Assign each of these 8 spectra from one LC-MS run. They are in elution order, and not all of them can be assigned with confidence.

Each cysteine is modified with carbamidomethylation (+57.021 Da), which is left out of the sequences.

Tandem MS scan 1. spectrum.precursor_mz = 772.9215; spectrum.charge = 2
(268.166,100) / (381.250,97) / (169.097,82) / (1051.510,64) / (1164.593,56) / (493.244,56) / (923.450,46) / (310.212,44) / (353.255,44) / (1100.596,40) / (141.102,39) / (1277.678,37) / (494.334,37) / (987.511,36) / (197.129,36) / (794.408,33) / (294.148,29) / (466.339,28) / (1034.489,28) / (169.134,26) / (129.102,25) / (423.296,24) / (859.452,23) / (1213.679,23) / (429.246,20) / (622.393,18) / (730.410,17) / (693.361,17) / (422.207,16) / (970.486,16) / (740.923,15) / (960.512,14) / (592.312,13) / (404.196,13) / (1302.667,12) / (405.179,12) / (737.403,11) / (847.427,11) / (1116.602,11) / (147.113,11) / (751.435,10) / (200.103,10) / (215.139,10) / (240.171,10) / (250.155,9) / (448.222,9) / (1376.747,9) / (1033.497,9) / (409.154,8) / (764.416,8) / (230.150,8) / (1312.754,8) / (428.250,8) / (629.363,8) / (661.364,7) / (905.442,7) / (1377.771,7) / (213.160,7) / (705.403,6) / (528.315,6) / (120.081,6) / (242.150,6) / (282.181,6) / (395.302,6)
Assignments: y1 = 147.113, y2 = 294.148, y3 = 422.207, y4 = 493.244, y5 = 592.312, y6 = 693.361, y7 = 794.408, y8 = 923.450, y9 = 1051.510, y10 = 1164.593, y11 = 1277.678, y12 = 1376.747, y13^2+ = 737.403, b2 = 169.097, b3 = 268.166, b4 = 381.250, b5 = 494.334, b6 = 622.393, b7 = 751.435, y1-H2O = 129.102, y2-CH4SO = 230.150, y3-H2O = 404.196, y3-NH3 = 405.179, y4-CH4SO = 429.246, y5-CH4SO = 528.315, y6-CH4SO = 629.363, y7-CH4SO = 730.410, y8-CH4SO = 859.452, y8-H2O = 905.442, y9-CH4SO = 987.511, y9-H2O = 1033.497, y9-NH3 = 1034.489, y10-CH4SO = 1100.596, y11-CH4SO = 1213.679, y12-CH4SO = 1312.754, y13-CH4SO^2+ = 705.403, b3-H2O = 250.155, a2 = 141.102, a3 = 240.171, a4 = 353.255, a5 = 466.339, prec-CH4SO^2+ = 740.923, internal PV-CO = 169.134, internal PV = 197.129, internal AQ = 200.103, internal VL = 213.160, internal LQ = 242.150, internal PVL = 310.212, internal PVLL = 423.296
Peptide: APVLLQETTVAQM[Oxidation]K
P(correct): 90%
Mods: oxidation on M13 | Molecular formula: C67H117N17O22S | Precursor mass error: +0.3 ppm | Explained intensity: 91% | Bonds covered: 13 of 13

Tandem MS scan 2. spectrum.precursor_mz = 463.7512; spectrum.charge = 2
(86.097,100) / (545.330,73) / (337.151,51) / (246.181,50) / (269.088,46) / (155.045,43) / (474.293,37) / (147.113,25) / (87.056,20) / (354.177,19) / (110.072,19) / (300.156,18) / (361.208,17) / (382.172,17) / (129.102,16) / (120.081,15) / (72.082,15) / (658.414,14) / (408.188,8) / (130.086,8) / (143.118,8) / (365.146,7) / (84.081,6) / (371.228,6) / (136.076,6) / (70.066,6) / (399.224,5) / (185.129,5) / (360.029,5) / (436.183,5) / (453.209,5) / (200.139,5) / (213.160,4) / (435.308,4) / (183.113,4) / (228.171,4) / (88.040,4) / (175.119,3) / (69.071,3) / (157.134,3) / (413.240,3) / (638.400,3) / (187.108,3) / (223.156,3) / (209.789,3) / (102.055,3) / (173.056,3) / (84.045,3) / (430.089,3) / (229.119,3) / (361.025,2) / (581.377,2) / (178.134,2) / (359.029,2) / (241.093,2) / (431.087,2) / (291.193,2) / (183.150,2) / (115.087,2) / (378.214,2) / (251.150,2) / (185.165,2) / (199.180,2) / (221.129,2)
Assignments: y1 = 147.113, y2 = 246.181, y3 = 361.208, y4 = 474.293, y5 = 545.330, y6 = 658.414, b2 = 155.045, b3 = 269.088, b4 = 382.172, b5 = 453.209, y1-H2O = 129.102, y1-NH3 = 130.086, y2-H2O = 228.171, y7-NH3^2+ = 378.214, b4-NH3 = 365.146, b5-NH3 = 436.183, a3 = 241.093, a4 = 354.177, internal IA-CO = 157.134, internal IA = 185.129, internal LD = 229.119, internal ALD = 300.156, internal ALDV = 399.224, internal IALD = 413.240, imm. V = 72.082, imm. K-NH3 = 84.081, imm. L/I = 86.097, imm. N = 87.056, imm. D = 88.040
Peptide: GN[Ammonia-loss]NIALDVK
P(correct): 65%
Not ruled out: GNN[Ammonia-loss]IALDVK [5%]
Too few site-determining ions to place the modification firmly.

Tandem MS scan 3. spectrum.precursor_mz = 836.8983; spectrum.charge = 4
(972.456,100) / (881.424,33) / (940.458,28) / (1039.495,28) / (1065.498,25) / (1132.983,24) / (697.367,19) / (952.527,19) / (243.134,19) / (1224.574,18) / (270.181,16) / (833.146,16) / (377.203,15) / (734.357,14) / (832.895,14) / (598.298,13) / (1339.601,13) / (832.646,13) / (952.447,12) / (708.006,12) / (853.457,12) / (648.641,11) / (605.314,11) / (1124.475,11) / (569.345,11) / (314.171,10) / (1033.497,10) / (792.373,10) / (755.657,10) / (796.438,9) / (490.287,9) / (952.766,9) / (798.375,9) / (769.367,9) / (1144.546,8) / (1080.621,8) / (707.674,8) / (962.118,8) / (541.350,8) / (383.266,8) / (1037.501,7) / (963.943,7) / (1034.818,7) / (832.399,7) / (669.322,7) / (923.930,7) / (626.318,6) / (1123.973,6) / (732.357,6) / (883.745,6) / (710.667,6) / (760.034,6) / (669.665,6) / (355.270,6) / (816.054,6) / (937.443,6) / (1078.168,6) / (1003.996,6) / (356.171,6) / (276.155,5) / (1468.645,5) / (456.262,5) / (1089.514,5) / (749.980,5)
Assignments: y2 = 276.155, y3 = 377.203, y4 = 490.287, y5 = 605.314, y6 = 734.357, y7 = 881.424, y9 = 1039.495, y11 = 1224.574, y12 = 1339.601, y13 = 1468.645, y20^2+ = 1132.983, y20^3+ = 755.657, y26^3+ = 962.118, y28^3+ = 1034.818, b2 = 243.134, b3 = 314.171, b5 = 598.298, b6 = 697.367, b7 = 796.438, b8 = 853.457, b9 = 952.527, b10 = 1080.621, b17^3+ = 626.318, b19^3+ = 707.674, b20^2+ = 1089.514, b21^3+ = 769.367, b22^3+ = 798.375, y20-H2O^2+ = 1123.973, y20-NH3^2+ = 1124.475, b21-H2O^2+ = 1144.546, prec-H2O^4+ = 832.399, prec-NH3^4+ = 832.646, internal AFH = 356.171, b19^3+ isotope = 708.006, prec-NH3^4+ isotope = 832.895, prec-NH3^4+ 2nd isotope = 833.146
Peptide: LEAFHVVGVKPGFNN[Deamidated]HEEN[Deamidated]GQSAFEDITEK
P(correct): 50%
Not ruled out: LEAFHVVGVKPGFN[Deamidated]NHEEN[Deamidated]GQSAFEDITEK [45%]
Too few site-determining ions to place the modification firmly.

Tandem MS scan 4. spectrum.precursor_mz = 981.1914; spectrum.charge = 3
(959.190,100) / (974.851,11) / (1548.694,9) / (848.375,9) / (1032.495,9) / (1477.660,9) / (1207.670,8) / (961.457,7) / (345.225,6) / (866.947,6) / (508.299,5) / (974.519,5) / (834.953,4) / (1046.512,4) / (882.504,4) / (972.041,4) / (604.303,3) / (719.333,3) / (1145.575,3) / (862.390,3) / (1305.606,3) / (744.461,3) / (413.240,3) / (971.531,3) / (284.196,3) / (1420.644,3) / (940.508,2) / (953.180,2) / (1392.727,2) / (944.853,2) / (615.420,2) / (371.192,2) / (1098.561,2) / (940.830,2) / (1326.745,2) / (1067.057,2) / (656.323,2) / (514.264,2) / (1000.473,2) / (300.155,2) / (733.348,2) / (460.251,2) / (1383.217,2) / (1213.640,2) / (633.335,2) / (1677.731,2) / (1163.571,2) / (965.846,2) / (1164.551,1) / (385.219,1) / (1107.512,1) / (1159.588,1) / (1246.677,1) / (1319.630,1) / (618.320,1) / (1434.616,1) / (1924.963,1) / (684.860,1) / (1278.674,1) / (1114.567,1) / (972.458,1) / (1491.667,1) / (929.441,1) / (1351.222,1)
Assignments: y5 = 615.420, y6 = 744.461, y8^2+ = 508.299, y15^2+ = 866.947, y20^2+ = 1114.567, y22^2+ = 1213.640, b3 = 385.219, b4 = 514.264, b8 = 882.504, b11 = 1207.670, b18 = 1924.963, b20^2+ = 1098.561, b25^2+ = 1383.217, y12-NH3^2+ = 684.860, y15-CH4SO^2+ = 834.953, prec-CH4SO^3+ = 959.190, prec-H2O^3+ = 974.519, prec-NH3^3+ = 974.851
Peptide: RVEEVVGIPIDM[Oxidation]ISTGPDRDETILLR selected as M+2
P(correct): 90%
Mods: oxidation on M12 | Molecular formula: C126H215N35O43S | Explained intensity: 55% | Bonds covered: 9 of 25 | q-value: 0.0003

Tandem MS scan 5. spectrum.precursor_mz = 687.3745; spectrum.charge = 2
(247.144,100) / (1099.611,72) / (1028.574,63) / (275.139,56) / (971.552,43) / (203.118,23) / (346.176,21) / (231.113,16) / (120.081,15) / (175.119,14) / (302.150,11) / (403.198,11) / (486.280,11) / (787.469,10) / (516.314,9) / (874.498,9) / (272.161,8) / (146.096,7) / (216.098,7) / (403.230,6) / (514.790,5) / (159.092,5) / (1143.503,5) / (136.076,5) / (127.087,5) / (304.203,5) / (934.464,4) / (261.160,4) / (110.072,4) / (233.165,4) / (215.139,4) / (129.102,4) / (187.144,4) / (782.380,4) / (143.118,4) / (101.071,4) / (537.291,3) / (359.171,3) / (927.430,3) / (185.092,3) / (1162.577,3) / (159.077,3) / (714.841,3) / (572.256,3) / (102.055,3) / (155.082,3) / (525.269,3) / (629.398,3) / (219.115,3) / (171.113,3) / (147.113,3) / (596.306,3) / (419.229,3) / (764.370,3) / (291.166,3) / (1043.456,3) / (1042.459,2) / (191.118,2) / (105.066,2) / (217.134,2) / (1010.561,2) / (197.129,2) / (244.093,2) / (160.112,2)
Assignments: y1 = 175.119, y3 = 403.230, y4 = 516.314, y5 = 629.398, y7 = 787.469, y8 = 874.498, y9 = 971.552, y9^2+ = 486.280, y10 = 1028.574, y10^2+ = 514.790, y11 = 1099.611, b2 = 275.139, b3 = 346.176, b4 = 403.198, y10-H2O = 1010.561, a2 = 247.144, internal GP-CO = 127.087, internal GI-CO = 143.118, internal GP = 155.082, internal TG = 159.077, internal GI = 171.113, internal PS = 185.092, internal FA-CO = 191.118, internal FA = 219.115, internal TGI = 272.161, imm. E = 102.055, imm. F = 120.081
Peptide: [Delta:H(2)C(2)]-TFAGPSTGIIVER
P(correct): 65%

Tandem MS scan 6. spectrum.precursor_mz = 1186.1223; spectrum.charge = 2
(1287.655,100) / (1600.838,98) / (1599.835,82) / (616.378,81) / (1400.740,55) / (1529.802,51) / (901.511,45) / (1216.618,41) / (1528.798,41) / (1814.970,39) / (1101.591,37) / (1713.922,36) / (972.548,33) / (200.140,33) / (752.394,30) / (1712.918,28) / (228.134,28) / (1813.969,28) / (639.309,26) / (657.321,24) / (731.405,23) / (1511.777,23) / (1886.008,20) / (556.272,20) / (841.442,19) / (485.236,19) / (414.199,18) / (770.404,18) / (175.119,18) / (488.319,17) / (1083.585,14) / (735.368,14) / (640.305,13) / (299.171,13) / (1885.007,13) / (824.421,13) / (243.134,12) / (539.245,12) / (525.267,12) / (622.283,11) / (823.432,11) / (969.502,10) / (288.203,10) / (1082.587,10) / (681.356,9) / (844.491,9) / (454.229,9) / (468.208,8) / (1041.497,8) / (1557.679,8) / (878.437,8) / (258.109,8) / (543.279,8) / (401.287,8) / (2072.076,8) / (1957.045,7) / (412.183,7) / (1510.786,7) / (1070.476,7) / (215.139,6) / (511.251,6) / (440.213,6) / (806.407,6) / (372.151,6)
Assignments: y1 = 175.119, y2 = 288.203, y3 = 401.287, y4 = 488.319, y6 = 616.378, y7 = 731.405, y8 = 844.491, y9 = 901.511, y10 = 972.548, y11 = 1101.591, y12 = 1216.618, y13 = 1287.655, y14 = 1400.740, y15 = 1528.798, y16 = 1599.835, y17 = 1712.918, y18 = 1813.969, y19 = 1885.007, b2 = 228.134, b3 = 299.171, b4 = 414.199, b5 = 485.236, b6 = 556.272, b7 = 657.321, b8 = 770.404, b9 = 841.442, b10 = 969.502, b11 = 1082.587, y11-H2O = 1083.585, y15-H2O = 1510.786, y15-NH3 = 1511.777, b5-NH3 = 468.208, b6-NH3 = 539.245, b7-H2O = 639.309, b8-H2O = 752.394, b9-H2O = 823.432, b9-NH3 = 824.421, a2 = 200.140, internal TL = 215.139, internal ADA = 258.109, y15 isotope = 1529.802, y16 isotope = 1600.838, y17 isotope = 1713.922, y18 isotope = 1814.970, y19 isotope = 1886.008
Peptide: NIADAATLAQIADEAGLDGASLLR selected as M+2
P(correct): 99%
Mods: none | Molecular formula: C100H169N29O37 | Explained intensity: 89% | Bonds covered: 21 of 23 | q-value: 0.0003

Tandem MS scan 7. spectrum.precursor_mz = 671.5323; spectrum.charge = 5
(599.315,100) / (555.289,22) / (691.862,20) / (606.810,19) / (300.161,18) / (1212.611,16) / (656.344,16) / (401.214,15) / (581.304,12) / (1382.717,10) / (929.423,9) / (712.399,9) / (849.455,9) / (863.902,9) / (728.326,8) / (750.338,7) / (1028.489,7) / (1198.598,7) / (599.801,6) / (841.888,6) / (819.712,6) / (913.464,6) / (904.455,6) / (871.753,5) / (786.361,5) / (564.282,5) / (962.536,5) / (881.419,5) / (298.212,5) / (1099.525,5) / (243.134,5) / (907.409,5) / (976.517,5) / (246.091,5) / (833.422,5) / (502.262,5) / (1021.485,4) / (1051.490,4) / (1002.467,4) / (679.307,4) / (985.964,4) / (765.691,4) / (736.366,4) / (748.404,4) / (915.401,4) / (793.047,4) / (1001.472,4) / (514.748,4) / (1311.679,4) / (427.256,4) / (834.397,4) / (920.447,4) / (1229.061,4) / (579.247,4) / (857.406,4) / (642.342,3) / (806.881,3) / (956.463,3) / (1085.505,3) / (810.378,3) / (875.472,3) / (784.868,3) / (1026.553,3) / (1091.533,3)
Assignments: no assignments
Peptide: no peptide assigned

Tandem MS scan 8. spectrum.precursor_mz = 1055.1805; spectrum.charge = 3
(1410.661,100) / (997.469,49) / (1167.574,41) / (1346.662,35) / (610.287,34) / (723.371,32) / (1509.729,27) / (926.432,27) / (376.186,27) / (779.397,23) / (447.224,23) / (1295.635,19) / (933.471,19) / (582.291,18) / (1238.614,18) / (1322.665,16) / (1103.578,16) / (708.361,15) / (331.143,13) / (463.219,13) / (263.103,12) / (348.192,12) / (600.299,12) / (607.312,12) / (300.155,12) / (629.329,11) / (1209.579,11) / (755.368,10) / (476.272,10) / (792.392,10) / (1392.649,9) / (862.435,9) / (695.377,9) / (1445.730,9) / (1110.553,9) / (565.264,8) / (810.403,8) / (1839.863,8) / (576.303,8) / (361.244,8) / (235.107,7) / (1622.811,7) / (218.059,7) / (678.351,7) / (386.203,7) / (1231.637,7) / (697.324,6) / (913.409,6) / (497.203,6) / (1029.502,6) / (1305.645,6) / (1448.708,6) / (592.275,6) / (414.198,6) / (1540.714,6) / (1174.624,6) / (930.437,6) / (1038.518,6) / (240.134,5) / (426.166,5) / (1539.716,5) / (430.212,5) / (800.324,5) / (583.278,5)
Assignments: y3 = 361.244, y4 = 476.272, y5 = 607.312, y6 = 708.361, y7 = 779.397, y8 = 926.432, y9 = 997.469, y10 = 1110.553, y11 = 1167.574, y12 = 1238.614, y13 = 1295.635, y14 = 1410.661, y15 = 1509.729, y15^2+ = 755.368, y16 = 1622.811, y18 = 1839.863, b2 = 263.103, b3 = 376.186, b4 = 447.224, b5 = 610.287, b6 = 723.371, b7 = 810.403, b9 = 1038.518, b11 = 1209.579, b12 = 1322.665, b14 = 1539.716, y8-CH4SO = 862.435, y9-CH4SO = 933.471, y11-CH4SO = 1103.578, y13-CH4SO = 1231.637, y14-CH4SO = 1346.662, y14-H2O = 1392.649, y14-NH3^2+ = 697.324, y15-CH4SO = 1445.730, b5-H2O = 592.275, b7-H2O = 792.392, b12-NH3 = 1305.645, a2 = 235.107, a3 = 348.192, a5 = 582.291, a6 = 695.377, internal GC = 218.059, internal DLA = 300.155, internal IGC = 331.143, internal GCLV = 430.212, internal DLAY = 463.219, b14 isotope = 1540.714
Peptide: FDLAYISLDGNIGCLVN[Deamidated]GAGLAM[Oxidation]ATMDTIK selected as M+2
P(correct): 90%
Mods: deamidation on N17 and oxidation on M23 | Molecular formula: C137H221N33O46S3 | Explained intensity: 87% | Bonds covered: 23 of 29

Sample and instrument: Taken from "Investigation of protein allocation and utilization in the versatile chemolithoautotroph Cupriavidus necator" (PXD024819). This one is from Cupriavidus necator H16. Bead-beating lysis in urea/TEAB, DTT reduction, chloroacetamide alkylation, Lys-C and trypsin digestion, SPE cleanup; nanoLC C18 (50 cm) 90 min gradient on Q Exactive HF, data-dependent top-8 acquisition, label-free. Proteins were cut into peptides with trypsin. The peptide ions were fragmented by HCD; the mass spectrometer was Q Exactive HF.